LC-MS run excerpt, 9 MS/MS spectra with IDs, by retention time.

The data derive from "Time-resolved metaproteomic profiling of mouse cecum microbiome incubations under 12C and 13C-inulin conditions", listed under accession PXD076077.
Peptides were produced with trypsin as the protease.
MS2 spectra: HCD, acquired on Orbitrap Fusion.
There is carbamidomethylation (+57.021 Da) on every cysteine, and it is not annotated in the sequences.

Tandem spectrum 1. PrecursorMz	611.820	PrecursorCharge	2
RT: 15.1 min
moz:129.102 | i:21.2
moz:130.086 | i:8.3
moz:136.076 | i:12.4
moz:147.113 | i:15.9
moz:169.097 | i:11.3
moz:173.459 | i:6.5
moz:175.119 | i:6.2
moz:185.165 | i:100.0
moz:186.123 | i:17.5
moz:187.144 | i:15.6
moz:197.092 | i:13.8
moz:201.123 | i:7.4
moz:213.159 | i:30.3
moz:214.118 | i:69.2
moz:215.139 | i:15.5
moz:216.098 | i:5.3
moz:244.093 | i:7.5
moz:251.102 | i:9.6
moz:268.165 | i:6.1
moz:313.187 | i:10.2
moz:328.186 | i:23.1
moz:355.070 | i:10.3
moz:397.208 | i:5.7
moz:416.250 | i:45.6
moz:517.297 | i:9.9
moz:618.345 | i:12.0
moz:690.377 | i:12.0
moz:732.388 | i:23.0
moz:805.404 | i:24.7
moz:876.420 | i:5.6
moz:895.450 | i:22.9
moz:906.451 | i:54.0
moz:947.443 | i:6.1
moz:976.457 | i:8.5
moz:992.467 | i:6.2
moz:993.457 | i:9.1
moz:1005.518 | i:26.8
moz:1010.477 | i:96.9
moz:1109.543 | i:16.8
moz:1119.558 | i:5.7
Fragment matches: a(2) (185.165), y(9) (1010.477), y(4) (416.250), b(2) (213.159), b(3) (328.186), y(7) (732.388), y(8) (895.450), y(1)-H2O (129.102), y(10) (1109.543), y(1) (147.113), imm(Y) (136.076), y(6) (618.345), y(5) (517.297), y(9)-NH3 (993.457), y(1)-NH3 (130.086), y(2)-NH3 (201.123), y(9)-H2O (992.467), int(NT) (216.098)
Matches: {"IVDYNTTPTAK": 0.99}
Modified residues: none
Molecular formula: C54H87N13O19
Monoisotopic mass: 1221.6241 Da
Bonds covered: 8 of 10

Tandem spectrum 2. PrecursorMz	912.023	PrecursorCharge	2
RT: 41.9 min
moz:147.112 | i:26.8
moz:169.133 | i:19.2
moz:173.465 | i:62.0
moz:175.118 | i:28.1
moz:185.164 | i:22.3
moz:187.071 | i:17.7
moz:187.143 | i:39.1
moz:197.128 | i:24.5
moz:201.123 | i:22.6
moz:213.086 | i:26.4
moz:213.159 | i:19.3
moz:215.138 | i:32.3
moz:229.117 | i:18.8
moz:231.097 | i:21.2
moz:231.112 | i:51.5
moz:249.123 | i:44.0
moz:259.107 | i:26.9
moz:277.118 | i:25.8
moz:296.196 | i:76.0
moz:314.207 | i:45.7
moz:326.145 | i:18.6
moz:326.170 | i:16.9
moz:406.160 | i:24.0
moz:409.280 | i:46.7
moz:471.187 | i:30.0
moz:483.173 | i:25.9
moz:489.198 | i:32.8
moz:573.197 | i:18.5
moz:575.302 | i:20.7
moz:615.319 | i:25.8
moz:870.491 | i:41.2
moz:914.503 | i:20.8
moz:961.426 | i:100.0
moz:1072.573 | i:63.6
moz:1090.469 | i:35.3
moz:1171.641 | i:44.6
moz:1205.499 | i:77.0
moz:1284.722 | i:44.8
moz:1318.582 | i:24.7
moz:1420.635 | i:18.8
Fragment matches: y(11) (1072.573), y(13) (1284.722), y(12) (1171.641), y(1) (175.118), y(6) (615.319), y(9) (914.503)
Matches: {"DKPVVIVGTSVLPQGSAR": 0.90}
Modified residues: none
Molecular formula: C80H139N23O25
Monoisotopic mass: 1822.0312 Da
Bonds covered: 6 of 17

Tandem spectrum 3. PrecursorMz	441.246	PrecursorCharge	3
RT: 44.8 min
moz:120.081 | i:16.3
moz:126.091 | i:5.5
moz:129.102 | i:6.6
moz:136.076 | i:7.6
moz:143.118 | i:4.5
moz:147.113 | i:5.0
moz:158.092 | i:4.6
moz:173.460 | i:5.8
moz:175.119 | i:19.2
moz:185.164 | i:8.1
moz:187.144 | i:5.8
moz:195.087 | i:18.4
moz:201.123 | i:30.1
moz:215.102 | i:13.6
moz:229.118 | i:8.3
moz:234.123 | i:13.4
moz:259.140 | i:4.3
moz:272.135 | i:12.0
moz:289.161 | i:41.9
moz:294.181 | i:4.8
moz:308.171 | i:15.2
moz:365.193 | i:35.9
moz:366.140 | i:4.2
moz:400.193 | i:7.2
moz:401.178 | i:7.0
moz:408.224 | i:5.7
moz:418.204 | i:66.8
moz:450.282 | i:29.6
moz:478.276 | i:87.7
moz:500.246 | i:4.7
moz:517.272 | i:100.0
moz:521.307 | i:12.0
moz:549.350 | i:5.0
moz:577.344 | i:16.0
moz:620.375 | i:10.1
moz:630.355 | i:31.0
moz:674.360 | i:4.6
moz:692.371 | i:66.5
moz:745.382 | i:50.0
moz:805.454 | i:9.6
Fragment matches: y(4) (517.272), b(5) (478.276), y(3) (418.204), b(7) (692.371), y(6) (745.382), y(2) (289.161), b(4) (365.193), y(5) (630.355), int(DI-CO) (201.123), a(5) (450.282), y(1) (175.119), b(2) (195.087), b(6) (577.344), b(3) (308.171), int(VD) (215.102), y(2)-NH3 (272.135), b(8) (805.454), int(DI) (229.118), y(3)-H2O (400.193), y(3)-NH3 (401.178), a(6) (549.350), y(4)-NH3 (500.246), b(7)-H2O (674.360), y(1)-NH3 (158.092), y(4) 2+ (259.140)
Matches: {"HGIGIVDIVENR": 0.99}
Modified residues: none
Molecular formula: C57H96N18O18
Monoisotopic mass: 1320.7150 Da
Bonds covered: 10 of 11

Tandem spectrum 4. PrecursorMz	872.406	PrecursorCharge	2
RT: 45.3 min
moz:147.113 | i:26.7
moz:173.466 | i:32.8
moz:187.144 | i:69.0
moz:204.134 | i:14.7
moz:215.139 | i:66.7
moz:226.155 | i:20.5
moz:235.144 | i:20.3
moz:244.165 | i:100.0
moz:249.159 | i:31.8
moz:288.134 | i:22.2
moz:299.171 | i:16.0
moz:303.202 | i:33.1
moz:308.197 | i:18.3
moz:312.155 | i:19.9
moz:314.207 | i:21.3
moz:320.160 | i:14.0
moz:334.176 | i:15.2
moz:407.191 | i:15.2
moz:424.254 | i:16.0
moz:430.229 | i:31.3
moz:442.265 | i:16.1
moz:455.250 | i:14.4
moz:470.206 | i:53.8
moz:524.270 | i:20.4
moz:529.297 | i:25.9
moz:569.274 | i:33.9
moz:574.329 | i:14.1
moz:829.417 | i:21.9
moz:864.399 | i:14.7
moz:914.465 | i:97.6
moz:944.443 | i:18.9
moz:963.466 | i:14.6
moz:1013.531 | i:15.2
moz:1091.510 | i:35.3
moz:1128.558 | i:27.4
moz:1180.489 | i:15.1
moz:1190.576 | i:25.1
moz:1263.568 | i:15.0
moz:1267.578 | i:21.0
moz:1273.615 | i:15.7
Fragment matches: y(2) (244.165), y(9) (1091.510), y(1) (147.113), y(5) (529.297), y(10) (1190.576), b(3)-H2O (288.134), y(7) (829.417), y(2)-H2O (226.155), y(8) (944.443), y(4) (442.265), y(4)-H2O (424.254), y(11)-CH4SO (1273.615), b(4) (407.191)
Matches: {"GTFTM(ox)VFDHYSPTPK": 0.99}
Modified residues: oxidation on M5
Molecular formula: C80H114N18O24S
Monoisotopic mass: 1742.7974 Da
Bonds covered: 9 of 14

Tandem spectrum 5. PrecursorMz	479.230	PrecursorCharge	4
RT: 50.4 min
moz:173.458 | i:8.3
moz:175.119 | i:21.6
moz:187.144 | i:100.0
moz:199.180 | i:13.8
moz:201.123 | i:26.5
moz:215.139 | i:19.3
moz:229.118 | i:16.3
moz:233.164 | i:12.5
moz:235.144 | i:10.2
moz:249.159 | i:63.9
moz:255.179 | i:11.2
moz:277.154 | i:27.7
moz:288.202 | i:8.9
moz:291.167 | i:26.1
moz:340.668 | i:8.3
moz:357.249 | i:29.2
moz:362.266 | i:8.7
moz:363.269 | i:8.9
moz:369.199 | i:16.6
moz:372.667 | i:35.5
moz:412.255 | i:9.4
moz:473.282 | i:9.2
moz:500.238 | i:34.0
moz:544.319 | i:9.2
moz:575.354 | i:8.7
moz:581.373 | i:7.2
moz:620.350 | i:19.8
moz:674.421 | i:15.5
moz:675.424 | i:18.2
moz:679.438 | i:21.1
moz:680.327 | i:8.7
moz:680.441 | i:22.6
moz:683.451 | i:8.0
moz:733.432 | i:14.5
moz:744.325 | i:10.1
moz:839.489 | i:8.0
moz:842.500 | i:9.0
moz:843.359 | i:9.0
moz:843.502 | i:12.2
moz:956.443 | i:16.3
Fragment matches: a(2) (187.144), y(6) 2+ (372.667), y(4) (500.238), y(1) (175.119), b(2) (215.139), y(3) (369.199), y(6) (744.325), y(6)-CH4SO (680.327), y(6)-CH4SO 2+ (340.668)
Matches: {"TLIDSLHEFNPM(ox)MGHR": 0.85}
Modified residues: oxidation on M12
Molecular formula: C82H128N24O25S2
Monoisotopic mass: 1912.8924 Da
Bonds covered: 5 of 15

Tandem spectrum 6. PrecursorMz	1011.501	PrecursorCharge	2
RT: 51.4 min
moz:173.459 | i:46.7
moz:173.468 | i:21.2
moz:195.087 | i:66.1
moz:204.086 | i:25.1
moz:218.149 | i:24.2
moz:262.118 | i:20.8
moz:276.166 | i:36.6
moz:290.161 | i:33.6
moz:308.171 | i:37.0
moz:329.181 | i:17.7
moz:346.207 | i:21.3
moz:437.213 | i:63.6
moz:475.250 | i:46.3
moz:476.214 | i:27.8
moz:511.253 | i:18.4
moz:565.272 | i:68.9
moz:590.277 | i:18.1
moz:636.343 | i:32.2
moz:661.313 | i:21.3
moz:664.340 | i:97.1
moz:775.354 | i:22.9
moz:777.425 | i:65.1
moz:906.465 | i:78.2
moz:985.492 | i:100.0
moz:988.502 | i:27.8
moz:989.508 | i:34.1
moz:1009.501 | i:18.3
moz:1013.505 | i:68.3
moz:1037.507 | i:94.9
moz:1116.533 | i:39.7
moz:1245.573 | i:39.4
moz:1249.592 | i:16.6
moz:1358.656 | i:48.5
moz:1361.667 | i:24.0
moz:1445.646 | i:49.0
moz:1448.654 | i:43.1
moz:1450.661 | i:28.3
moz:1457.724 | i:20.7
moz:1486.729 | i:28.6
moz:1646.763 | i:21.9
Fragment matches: y(9) (985.492), b(6) (664.340), b(9) (1037.507), b(8) (906.465), b(5) (565.272), b(2) (195.087), b(7) (777.425), b(4) (437.213), y(12) (1358.656), y(4) (475.250), y(10) (1116.533), y(11) (1245.573), b(3) (308.171), b(3)-H2O (290.161), a(6) (636.343), y(2) (218.149), y(7) (775.354), y(6) (661.313), y(3) (346.207), y(13) (1457.724), int(PLNAD) (511.253), y(5) (590.277), y(3)-NH3 (329.181)
Matches: {"HGLEQVIEMPLNADEQAK": 0.99}
Modified residues: none
Molecular formula: C86H140N24O30S
Monoisotopic mass: 2020.9888 Da
Bonds covered: 14 of 17

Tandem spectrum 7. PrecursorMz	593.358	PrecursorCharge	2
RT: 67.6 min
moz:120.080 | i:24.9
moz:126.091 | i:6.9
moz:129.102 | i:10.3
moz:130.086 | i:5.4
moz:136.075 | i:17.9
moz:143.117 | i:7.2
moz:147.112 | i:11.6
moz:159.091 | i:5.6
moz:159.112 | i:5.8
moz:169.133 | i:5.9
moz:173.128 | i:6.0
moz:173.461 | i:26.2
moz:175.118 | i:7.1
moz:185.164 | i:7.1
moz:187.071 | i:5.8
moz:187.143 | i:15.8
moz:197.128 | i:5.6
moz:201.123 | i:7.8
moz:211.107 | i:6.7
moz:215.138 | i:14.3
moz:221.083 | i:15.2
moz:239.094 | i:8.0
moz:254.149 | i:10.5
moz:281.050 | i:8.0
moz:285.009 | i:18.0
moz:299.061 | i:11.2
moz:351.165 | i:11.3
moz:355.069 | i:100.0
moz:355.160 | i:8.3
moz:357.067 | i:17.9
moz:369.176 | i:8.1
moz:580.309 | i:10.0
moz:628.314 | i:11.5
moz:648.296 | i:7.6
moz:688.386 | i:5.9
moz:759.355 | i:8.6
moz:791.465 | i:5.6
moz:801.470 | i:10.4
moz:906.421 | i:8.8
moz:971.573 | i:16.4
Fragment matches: y(9) (971.573), a(2) (187.143), b(2) (215.138), y(1) (147.112), b(3)-H2O (254.149), y(7) (801.470), y(1)-H2O (129.102), y(6) (688.386), b(2)-H2O (197.128), y(1)-NH3 (130.086)
Matches: {"LTGLLDLALEK": 0.90}
Modified residues: none
Molecular formula: C54H96N12O17
Monoisotopic mass: 1184.7016 Da
Bonds covered: 4 of 10

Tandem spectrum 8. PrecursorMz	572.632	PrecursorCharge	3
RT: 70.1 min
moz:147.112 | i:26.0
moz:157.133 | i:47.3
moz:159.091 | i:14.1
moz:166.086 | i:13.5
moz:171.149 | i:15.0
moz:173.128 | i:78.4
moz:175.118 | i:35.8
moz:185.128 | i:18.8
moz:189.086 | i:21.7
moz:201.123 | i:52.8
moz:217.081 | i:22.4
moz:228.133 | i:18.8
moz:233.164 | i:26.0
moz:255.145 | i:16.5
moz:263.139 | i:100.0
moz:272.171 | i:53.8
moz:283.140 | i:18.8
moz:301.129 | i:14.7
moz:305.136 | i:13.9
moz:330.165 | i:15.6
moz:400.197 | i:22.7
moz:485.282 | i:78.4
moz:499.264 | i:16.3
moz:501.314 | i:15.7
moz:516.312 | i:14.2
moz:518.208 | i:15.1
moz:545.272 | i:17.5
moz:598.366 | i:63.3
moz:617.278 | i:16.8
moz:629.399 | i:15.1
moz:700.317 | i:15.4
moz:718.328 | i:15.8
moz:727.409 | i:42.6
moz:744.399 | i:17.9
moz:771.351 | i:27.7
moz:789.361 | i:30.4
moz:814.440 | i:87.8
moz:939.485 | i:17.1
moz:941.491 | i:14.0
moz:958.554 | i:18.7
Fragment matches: y(7) (814.440), int(VT-CO) (173.128), y(4) (485.282), y(5) (598.366), y(2) (272.171), int(VT) (201.123), int(AL-CO) (157.133), y(6) (727.409), y(1) (175.118), b(7) (789.361), b(7)-H2O (771.351), int(SE) (217.081), int(SE-CO) (189.086), int(LN) (228.133), int(AL) (185.128), b(5) (617.278), y(2)-NH3 (255.145), b(6) (718.328), int(LSE) (330.165), b(6)-H2O (700.317), b(4) (518.208)
Matches: {"M(ox)PCLVTALSELNVPR": 0.99}
Modified residues: oxidation on M1
Molecular formula: C73H126N20O23S2
Monoisotopic mass: 1714.8746 Da
Bonds covered: 10 of 14

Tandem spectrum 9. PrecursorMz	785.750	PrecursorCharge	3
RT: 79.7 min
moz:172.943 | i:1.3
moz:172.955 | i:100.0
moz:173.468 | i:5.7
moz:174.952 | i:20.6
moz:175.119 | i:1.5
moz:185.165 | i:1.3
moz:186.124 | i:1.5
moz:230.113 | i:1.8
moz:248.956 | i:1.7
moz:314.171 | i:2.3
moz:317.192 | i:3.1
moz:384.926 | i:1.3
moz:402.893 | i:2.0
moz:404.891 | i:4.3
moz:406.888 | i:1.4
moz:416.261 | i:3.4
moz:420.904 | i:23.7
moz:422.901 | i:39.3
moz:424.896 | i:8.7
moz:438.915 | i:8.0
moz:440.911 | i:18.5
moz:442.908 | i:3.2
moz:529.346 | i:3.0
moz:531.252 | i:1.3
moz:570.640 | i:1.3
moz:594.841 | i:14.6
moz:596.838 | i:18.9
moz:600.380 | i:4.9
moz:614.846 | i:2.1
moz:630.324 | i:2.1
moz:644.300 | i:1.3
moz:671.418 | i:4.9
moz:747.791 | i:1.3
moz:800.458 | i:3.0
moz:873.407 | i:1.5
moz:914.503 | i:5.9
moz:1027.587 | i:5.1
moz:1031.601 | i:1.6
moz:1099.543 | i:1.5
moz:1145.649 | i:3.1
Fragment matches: y(9) (914.503), y(10) (1027.587), y(7) (671.418), y(6) (600.380), y(4) (416.261), y(3) (317.192), y(5) (529.346), y(8) (800.458), b(6) (630.324), b(2) (230.113), b(9) (873.407), y(1) (175.119), b(5) (531.252)
Matches: {"QTPGFVGADLENVLNEAALVAAR": 0.90}
Modified residues: none
Molecular formula: C103H167N29O34
Monoisotopic mass: 2354.2230 Da
Bonds covered: 13 of 22